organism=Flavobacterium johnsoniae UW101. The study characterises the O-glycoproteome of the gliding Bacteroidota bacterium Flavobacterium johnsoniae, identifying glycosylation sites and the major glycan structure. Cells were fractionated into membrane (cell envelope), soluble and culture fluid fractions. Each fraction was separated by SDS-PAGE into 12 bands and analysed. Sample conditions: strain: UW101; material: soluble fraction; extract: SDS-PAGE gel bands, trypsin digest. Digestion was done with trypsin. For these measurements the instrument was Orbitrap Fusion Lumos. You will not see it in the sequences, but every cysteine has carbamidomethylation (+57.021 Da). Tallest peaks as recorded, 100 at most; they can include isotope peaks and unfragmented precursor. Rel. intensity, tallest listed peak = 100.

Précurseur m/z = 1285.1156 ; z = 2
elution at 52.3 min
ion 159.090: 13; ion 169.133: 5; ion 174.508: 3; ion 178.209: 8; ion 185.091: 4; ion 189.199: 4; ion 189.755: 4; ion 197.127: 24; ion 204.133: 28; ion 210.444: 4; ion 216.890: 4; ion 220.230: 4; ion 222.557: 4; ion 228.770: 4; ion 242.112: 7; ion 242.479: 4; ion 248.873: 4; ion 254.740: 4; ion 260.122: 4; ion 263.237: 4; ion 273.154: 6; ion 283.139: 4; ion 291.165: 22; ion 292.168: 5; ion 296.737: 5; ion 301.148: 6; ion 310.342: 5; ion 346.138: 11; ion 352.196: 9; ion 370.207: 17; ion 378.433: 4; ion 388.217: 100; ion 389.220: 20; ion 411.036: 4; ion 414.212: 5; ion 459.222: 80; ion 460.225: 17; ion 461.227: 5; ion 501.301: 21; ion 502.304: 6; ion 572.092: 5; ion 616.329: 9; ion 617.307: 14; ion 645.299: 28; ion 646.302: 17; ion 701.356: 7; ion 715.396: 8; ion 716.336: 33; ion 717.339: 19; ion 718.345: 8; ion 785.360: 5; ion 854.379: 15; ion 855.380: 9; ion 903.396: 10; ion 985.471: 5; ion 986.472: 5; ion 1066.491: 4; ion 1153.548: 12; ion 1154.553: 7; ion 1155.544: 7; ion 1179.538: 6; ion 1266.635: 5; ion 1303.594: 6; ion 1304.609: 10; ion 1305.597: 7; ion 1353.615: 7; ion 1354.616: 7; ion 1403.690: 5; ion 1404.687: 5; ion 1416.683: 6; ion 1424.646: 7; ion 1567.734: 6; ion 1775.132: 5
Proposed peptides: {"(+26)-LGFDWASSLYHLSYGMVDLPSGK": "90%"}
Mods: an acetaldehyde adduct on the N-terminus
Calculated mass: 2568.2359 Da
Explained intensity: 75%
Bonds covered: 13 of 22
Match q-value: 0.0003
Organism: Flavobacterium johnsoniae
Neutral mass: 2568.217 Da
Residues the ladder does not order: L1-G2, F3-D4, S7-Y10, S13-M16, G22-K23
Annotation: 204.133 -> y2+ +GK, 291.165 -> y3+ +S, 388.217 -> y4+ +P, 501.301 -> y5+ +L, 616.329 -> y6+ +D, 715.396 -> y7+ +V, 1153.548 -> y11+, 1266.635 -> y12+ +L, 1403.690 -> y13+ +H, 197.127 -> b2+ +(+26)-LG, 459.222 -> b4+ +FD, 645.299 -> b5+ +W, 716.336 -> b6+ +A, 1303.594 -> b11+, 1416.683 -> b12+ +L, 273.154 -> y3-H2O+, 370.207 -> y4-H2O+, 785.360 -> b7-H2O+, 985.471 -> b9-H2O+, 169.133 -> a2+, 617.307 -> a5+, 185.091 -> internal PS, 242.112 -> internal PSG, 346.138 -> internal MVD, 414.212 -> internal LYH, 159.090 -> Imm-W, 292.168 -> y3+ M+1, 389.220 -> y4+ M+1, 460.225 -> b4+ M+1, 461.227 -> b4+ M+2, 502.304 -> y5+ M+1, 646.302 -> b5+ M+1, 717.339 -> b6+ M+1, 718.345 -> b6+ M+2, 986.472 -> b9-H2O+ M+1, 1154.553 -> y11+ M+1, 1404.687 -> y13+ M+1